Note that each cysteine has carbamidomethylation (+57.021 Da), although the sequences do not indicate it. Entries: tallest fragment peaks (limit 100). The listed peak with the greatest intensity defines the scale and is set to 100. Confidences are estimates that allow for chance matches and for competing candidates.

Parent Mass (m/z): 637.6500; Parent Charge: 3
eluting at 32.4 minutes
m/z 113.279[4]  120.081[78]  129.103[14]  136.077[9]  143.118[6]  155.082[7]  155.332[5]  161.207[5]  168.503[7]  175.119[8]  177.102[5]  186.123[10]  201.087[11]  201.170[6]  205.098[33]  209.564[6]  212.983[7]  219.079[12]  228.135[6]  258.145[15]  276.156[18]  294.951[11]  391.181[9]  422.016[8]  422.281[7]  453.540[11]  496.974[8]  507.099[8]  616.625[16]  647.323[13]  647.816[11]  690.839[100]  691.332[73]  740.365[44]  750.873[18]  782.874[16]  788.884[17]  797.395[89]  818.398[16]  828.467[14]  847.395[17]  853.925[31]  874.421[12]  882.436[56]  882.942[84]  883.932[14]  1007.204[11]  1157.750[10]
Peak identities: imm(F) at 120.08, y1-H2O at 129.10, a2 at 177.10, b2 at 205.10, internal LN at 228.14, y2-H2O at 258.15, y2 at 276.16, y3 at 391.18, y11++ at 647.32, y12++ at 690.84, y13++ at 740.37, y14-NH3++ at 788.88, y14++ at 797.40, b15++ at 818.40, y15++ at 853.93, b16-NH3++ at 874.42, y16++ at 882.44, y16++ 13C at 882.94
Proposed sequence: FGLNVSSISRKSEDDEK
Confidence: 90%
Runners-up: n/a
PTMs: none | Intensity explained: 64% | Source protein: SAP domain-containing ribonucleoprotein (SARNP, P82979) | Protein positions: 157-173 | Taxon: Homo sapiens

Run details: Species: Homo sapiens. Proteins were digested with trypsin. Fragmentation: HCD.